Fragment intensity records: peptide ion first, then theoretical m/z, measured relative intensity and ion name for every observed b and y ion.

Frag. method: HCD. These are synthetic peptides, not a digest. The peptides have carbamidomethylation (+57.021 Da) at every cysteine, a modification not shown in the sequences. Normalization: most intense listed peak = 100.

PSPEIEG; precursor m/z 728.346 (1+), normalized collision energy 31
185.092	13	b(2)
318.166	11	y(3)
411.187	41	b(4)
524.271	35	b(5)
544.261	100	y(5)
631.293	12	y(6)
653.314	24	b(6)

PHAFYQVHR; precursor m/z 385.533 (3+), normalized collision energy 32
156.593	11	y(2)++
175.119	83	y(1)
206.127	3	y(3)++
235.119	100	b(2)
270.156	2	y(4)++
306.156	27	b(3)
312.178	66	y(2)
351.688	5	y(5)++
411.246	64	y(3)
425.222	13	y(6)++
453.224	24	b(4)
539.305	28	y(4)
616.288	10	b(5)
702.368	25	y(5)
849.437	17	y(6)
920.474	10	y(7)

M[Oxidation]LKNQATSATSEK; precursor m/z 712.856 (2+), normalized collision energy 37
147.113	45	y(1)
261.127	33	b(2)
276.155	19	y(2)
351.684	2	b(6)++
363.187	57	y(3)
389.222	10	b(3)
402.208	6	b(7)++
445.724	2	b(8)++
464.235	44	y(4)
481.242	2	b(9)++
503.265	11	b(4)
535.272	26	y(5)
582.796	48	y(11)++
622.304	43	y(6)
631.323	12	b(5)
702.360	9	b(6)
723.352	60	y(7)
794.389	66	y(8)
803.408	9	b(7)
890.440	5	b(8)
922.448	40	y(9)
961.477	5	b(9)
1036.491	100	y(10)
1164.585	36	y(11)
1277.670	2	y(12)

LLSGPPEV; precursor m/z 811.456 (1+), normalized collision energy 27
227.175	2	b(2)
344.182	11	y(3)
371.229	3	b(4)
441.234	100	y(4)
468.282	5	b(5)
498.256	24	y(5)
565.334	1	b(6)
585.288	17	y(6)
694.377	14	b(7)